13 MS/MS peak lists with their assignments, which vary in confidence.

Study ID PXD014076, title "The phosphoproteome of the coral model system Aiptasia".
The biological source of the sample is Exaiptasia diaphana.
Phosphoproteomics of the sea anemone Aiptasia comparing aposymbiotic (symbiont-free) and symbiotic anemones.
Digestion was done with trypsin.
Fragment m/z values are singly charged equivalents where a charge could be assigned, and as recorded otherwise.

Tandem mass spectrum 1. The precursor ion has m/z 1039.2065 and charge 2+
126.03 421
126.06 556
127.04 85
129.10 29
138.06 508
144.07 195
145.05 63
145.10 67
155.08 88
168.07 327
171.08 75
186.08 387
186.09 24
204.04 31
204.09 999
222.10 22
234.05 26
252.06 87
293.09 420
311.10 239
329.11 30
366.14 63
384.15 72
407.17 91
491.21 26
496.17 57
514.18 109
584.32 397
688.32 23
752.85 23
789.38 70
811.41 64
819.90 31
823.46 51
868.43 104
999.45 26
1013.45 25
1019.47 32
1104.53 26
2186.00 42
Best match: no confident match
Neutral mass: 2076.398 Da

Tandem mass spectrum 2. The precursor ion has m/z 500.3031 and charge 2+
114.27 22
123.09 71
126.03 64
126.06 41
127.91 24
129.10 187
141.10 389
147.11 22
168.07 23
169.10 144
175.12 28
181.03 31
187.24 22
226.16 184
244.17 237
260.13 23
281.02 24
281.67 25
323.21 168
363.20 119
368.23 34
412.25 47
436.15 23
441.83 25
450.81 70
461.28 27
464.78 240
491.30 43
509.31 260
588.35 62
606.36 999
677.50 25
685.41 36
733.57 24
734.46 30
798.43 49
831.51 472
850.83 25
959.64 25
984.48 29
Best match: APPKPPPAPK
Confidence: 99%
Close rivals: none in contention
Matched intensity: 83%
Protein match: C-type lectin domain-containing protein (A0A913YMT7)
Position in protein: 658-667
Protein's organism: Exaiptasia diaphana
Neutral mass: 998.592 Da
Interpreted peaks: 606.36 [y6] | 831.51 [y8] | 141.10 [a2] | 509.31 [y5] | 464.78 [y9++] | 244.17 [y2] | 129.10 [y1-H2O] | 226.16 [y2-H2O] | 323.21 [int PPK] | 169.10 [b2] | 363.20 [int PPPA] | 588.35 [b6] | 412.25 [y4] | 491.30 [b5] | 685.41 [b7] | 734.46 [y7] | 147.11 [y1]

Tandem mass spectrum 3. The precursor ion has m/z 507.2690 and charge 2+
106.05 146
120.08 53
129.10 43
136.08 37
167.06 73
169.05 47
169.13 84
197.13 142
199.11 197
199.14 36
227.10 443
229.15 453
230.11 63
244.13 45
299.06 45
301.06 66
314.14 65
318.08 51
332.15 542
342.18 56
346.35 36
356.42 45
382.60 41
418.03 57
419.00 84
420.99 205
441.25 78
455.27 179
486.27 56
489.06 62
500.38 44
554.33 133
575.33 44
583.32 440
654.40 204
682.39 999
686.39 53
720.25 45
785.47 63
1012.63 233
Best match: unknown
Neutral mass: 1012.523 Da

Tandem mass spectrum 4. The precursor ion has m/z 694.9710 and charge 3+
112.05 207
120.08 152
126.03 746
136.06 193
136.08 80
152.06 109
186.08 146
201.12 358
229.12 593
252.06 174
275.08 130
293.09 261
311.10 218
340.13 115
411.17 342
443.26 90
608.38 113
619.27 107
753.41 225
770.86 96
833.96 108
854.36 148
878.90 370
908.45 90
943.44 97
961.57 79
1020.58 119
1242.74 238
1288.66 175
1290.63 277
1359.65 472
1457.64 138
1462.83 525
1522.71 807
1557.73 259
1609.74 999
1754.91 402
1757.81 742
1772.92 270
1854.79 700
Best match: VEFSYS(ph)STDDAVDKGQVR
Confidence: 25%
Close rivals: VEFS(ph)YSSTDDAVDKGQVR (25%); VEFSYSST(ph)DDAVDKGQVR (20%); VEFSYSS(ph)TDDAVDKGQVR (20%)
The fragments leave the site open.
Protein match: Ig-like domain-containing protein (A0A913Y702)
Position in protein: 396-413
Protein's organism: Exaiptasia diaphana
Neutral mass: 2081.891 Da
Interpreted peaks for the first candidate: 1609.74 [y15-H3PO4] | 1522.71 [y14-H3PO4] | 1854.79 [y16] | 229.12 [b2] | 1359.65 [y13-H3PO4] | 201.12 [a2] | 1290.63 [y12] | 120.08 [imm F] | 854.36 [y15++] | 1457.64 [y13] | 943.44 [y17-H3PO4++] | 136.08 [imm Y]

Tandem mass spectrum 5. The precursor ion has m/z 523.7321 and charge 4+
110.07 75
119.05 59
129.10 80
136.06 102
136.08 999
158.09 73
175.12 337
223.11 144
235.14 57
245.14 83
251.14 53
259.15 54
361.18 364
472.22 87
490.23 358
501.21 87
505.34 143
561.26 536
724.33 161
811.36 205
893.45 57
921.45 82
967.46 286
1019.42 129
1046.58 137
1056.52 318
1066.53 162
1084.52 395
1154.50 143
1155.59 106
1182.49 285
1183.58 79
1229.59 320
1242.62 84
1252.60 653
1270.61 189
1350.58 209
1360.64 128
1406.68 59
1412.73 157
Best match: RS(ph)SRPHSMYVSYAEGER
Confidence: 35%
Close rivals: RSSRPHS(ph)MYVSYAEGER (35%); RSS(ph)RPHSMYVSYAEGER (30%)
The fragments leave the site open.
Protein match: Uncharacterized protein (A0A913XQA7)
Position in protein: 2652-2668
Protein's organism: Exaiptasia diaphana
Neutral mass: 2090.899 Da
Interpreted peaks for the first candidate: 136.08 [imm Y] | 561.26 [y5] | 1084.52 [b9-H3PO4] | 361.18 [y3] | 490.23 [y4] | 175.12 [y1] | 1182.49 [b9] | 1350.58 [b11-H2O] | 811.36 [y7] | 1270.61 [b11-H3PO4] | 724.33 [y6] | 1154.50 [a9] | 1019.42 [b8] | 472.22 [y4-H2O] | 501.21 [b8-H2O++] | 921.45 [b8-H3PO4] | 1183.58 [b10-H3PO4] | 110.07 [imm H] | 158.09 [y1-NH3]

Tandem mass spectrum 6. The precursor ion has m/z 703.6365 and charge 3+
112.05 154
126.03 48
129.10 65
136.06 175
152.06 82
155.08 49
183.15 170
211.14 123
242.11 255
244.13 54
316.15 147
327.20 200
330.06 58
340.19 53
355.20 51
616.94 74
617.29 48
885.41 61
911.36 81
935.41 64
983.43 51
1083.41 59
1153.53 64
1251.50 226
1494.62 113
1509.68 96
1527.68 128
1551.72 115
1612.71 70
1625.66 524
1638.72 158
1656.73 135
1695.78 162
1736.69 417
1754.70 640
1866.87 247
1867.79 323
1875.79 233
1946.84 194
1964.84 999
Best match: SGPLEMDKPAGDGNRTS(ph)PEA
Confidence: 80%
Close rivals: SGPLEMDKPAGDGNRT(ph)SPEA (10%)
The fragments leave the site open.
Protein match: Mid2 domain-containing protein (A0A913YNY1)
Position in protein: 88-107
Protein's organism: Exaiptasia diaphana
Neutral mass: 2107.888 Da
Interpreted peaks for the first candidate: 1964.84 [y18] | 1754.70 [y16] | 1625.66 [y15] | 1736.69 [y16-H2O] | 1867.79 [y17] | 242.11 [b3] | 1866.87 [y18-H3PO4] | 1251.50 [y12] | 327.20 [a4] | 1946.84 [y18-H2O] | 183.15 [int PL-CO] | 1695.78 [b17-H3PO4] | 316.15 [y3] | 1656.73 [y16-H3PO4] | 1527.68 [y15-H3PO4] | 211.14 [int PL] | 1494.62 [y14] | 911.36 [y8] | 1153.53 [y12-H3PO4] | 885.41 [y17-H3PO4++] | 1083.41 [y10] | 244.13 [int DK] | 340.19 [int PLE] | 355.20 [b4] | 155.08 [int GP]

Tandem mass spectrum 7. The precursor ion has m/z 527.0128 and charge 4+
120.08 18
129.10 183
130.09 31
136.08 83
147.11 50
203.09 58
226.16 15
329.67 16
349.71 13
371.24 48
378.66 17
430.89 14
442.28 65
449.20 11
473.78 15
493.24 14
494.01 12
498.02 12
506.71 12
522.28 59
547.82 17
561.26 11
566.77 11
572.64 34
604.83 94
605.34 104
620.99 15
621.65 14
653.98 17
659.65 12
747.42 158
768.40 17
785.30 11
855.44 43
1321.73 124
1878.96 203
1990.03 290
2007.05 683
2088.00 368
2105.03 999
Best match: KYS(ph)TSHLDAFKPKPFMK
Confidence: 45%
Close rivals: KYSTS(ph)HLDAFKPKPFMK (30%); KYST(ph)SHLDAFKPKPFMK (15%); KY(ph)STSHLDAFKPKPFMK (5%)
The fragments leave the site open.
Protein match: Uncharacterized protein (A0A913XAP5)
Position in protein: 870-886
Protein's organism: Exaiptasia diaphana
Neutral mass: 2104.022 Da
Interpreted peaks for the first candidate: 2105.03 [p] | 1878.96 [y16-H3PO4] | 129.10 [y1-H2O] | 747.42 [y6] | 1321.73 [y11] | 604.83 [y10++] | 136.08 [imm Y] | 522.28 [y4] | 147.11 [y1] | 130.09 [y1-NH3] | 120.08 [imm F] | 493.24 [b9-H3PO4++] | 659.65 [y16+++] | 506.71 [b8++] | 566.77 [b10-H3PO4++]

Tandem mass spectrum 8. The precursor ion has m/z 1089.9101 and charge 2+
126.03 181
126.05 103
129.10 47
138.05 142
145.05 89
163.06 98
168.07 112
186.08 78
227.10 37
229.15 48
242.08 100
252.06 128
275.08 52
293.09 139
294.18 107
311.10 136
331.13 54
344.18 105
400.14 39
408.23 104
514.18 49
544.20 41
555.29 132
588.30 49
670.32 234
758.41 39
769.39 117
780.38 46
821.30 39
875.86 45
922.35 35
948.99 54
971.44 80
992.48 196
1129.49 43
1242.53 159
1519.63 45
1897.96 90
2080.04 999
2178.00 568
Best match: DSGASGSGGYDS(ph)SSDVDFNFK
Confidence: 50%
Close rivals: DSGASGSGGYDSS(ph)SDVDFNFK (35%)
The fragments leave the site open.
Neutral mass: 2177.806 Da
Interpreted peaks for the first candidate: 670.32 [y5] | 1242.53 [y11-H3PO4] | 555.29 [y4] | 769.39 [y6] | 294.18 [y2] | 408.23 [y3] | 242.08 [b3-H2O] | 971.44 [y8] | 331.13 [b4] | 129.10 [y1-H2O] | 1519.63 [y14-H3PO4] | 875.86 [y17-H3PO4++] | 544.20 [b7-H2O] | 821.30 [b10-H2O] | 400.14 [b5-H2O]

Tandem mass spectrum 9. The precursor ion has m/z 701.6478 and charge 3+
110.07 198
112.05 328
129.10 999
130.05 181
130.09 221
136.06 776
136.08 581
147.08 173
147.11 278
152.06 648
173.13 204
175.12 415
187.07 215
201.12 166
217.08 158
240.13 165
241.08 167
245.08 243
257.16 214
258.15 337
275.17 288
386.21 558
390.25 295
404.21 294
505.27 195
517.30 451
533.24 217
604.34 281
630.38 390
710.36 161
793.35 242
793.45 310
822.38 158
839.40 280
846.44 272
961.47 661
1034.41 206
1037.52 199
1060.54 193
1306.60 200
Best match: QRT(ph)PSTGEEDEYLIEQK
Confidence: 50%
Close rivals: QRTPS(ph)TGEEDEYLIEQK (35%); QRTPST(ph)GEEDEYLIEQK (15%)
The fragments leave the site open.
Protein match: Coiled-coil domain-containing protein 93 (A0A913Y9I0)
Position in protein: 257-273
Protein's organism: Exaiptasia diaphana
Neutral mass: 2101.922 Da
Interpreted peaks for the first candidate: 129.10 [y1-H2O] | 136.08 [imm Y] | 386.21 [y3-H2O] | 517.30 [y4] | 630.38 [y5] | 258.15 [y2-NH3] | 793.45 [y6] | 404.21 [y3] | 275.17 [y2] | 839.40 [b8-H3PO4] | 147.11 [y1] | 130.09 [y1-NH3] | 257.16 [y2-H2O] | 1037.52 [y8] | 710.36 [b7-H3PO4]

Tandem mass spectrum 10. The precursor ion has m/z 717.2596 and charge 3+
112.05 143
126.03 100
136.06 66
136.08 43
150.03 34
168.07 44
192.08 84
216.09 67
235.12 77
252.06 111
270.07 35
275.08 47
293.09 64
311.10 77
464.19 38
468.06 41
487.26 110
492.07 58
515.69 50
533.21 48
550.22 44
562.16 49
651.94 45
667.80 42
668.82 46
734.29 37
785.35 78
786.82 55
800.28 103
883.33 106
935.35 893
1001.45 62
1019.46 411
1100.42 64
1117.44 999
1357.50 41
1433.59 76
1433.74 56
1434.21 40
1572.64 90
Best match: YS(ph)TGHEYDPHNDS(ph)PTNR
Confidence: 40%
Close rivals: YST(ph)GHEYDPHNDS(ph)PTNR (15%)
The fragments leave the site open.
Neutral mass: 2148.757 Da
Interpreted peaks for the first candidate: 1117.44 [y9] | 935.35 [b8-H3PO4] | 1019.46 [y9-H3PO4] | 487.26 [y4] | 883.33 [y7] | 785.35 [y7-H3PO4] | 235.12 [int PH] | 1100.42 [y9-NH3] | 550.22 [y9-H2O++] | 136.08 [imm Y] | 464.19 [int DPHN]

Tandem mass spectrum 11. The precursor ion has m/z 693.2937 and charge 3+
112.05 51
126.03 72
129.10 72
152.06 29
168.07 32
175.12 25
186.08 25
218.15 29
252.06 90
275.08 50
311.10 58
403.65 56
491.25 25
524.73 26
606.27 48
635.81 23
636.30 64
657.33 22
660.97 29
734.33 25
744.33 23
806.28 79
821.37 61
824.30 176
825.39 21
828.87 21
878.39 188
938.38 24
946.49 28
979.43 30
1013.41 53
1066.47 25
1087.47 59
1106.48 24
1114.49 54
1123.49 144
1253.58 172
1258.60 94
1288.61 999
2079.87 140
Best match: RSDS(ph)QTSIGSTGSQDGSEAK
Confidence: 40%
Close rivals: RS(ph)DSQTSIGSTGSQDGSEAK (30%); RSDSQT(ph)SIGSTGSQDGSEAK (10%); RSDSQTS(ph)IGSTGSQDGSEAK (10%)
The fragments leave the site open.
Protein match: Dystonin-like (A0A913WYD5)
Position in protein: 9212-9231
Protein's organism: Exaiptasia diaphana
Neutral mass: 2076.859 Da
Interpreted peaks for the first candidate: 878.39 [y9] | 824.30 [b7-H2O] | 1123.49 [y12] | 129.10 [y1-H2O] | 821.37 [y8] | 606.27 [y6] | 979.43 [y10] | 218.15 [y2] | 524.73 [y11-H2O++] | 734.33 [y7] | 1066.47 [y11] | 491.25 [y5] | 744.33 [b7-H3PO4]

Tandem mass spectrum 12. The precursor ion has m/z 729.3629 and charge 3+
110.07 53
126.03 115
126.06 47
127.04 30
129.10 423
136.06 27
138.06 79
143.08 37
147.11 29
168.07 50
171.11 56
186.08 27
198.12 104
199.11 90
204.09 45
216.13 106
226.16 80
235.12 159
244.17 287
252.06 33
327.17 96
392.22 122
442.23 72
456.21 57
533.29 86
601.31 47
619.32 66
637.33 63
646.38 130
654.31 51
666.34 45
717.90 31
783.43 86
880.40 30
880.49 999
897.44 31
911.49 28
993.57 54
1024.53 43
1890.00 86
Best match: TPS(ph)KEEPESKIPHLSTTPK
Confidence: 90%
Close rivals: T(ph)PSKEEPESKIPHLSTTPK (5%)
The fragments leave the site open.
Matched intensity: 78%
Neutral mass: 2185.067 Da
Interpreted peaks for the first candidate: 880.49 [y8] | 129.10 [y1-H2O] | 244.17 [y2] | 235.12 [int PH] | 646.38 [y6] | 392.22 [y7++] | 216.13 [int SK] | 198.12 [int SK-H2O] | 199.11 [b2] | 783.43 [y7] | 1890.00 [y17-H3PO4] | 533.29 [y5] | 226.16 [y2-H2O] | 442.23 [int PESK] | 637.33 [int PHLSTT] | 171.11 [a2] | 993.57 [y9] | 110.07 [imm H] | 654.31 [b6-H3PO4] | 717.90 [y13++] | 880.40 [b8-H3PO4] | 147.11 [y1]

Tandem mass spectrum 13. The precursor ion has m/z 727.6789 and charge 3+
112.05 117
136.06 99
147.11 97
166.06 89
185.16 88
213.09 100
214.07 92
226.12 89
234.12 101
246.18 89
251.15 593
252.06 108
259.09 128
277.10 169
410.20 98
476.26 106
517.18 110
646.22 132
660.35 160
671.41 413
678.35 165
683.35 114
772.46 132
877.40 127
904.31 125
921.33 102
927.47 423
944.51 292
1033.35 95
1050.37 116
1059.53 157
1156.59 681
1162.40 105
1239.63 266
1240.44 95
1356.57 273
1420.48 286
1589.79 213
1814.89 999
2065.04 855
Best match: LHPQPSPST(ph)PDGDTPTQVVK
Confidence: 60%
Close rivals: LHPQPSPS(ph)TPDGDTPTQVVK (35%)
The fragments leave the site open.
Protein match: C3H1-type domain-containing protein (A0A913XLN1)
Position in protein: 276-295
Protein's organism: Exaiptasia diaphana
Neutral mass: 2180.015 Da
Interpreted peaks for the first candidate: 1156.59 [y11] | 251.15 [b2] | 927.47 [b9-H3PO4] | 671.41 [y6] | 944.51 [y9] | 1239.63 [y12-H3PO4] | 660.35 [b6] | 1059.53 [y10] | 772.46 [y7] | 476.26 [b4] | 410.20 [int PQPS] | 147.11 [y1] | 246.18 [y2]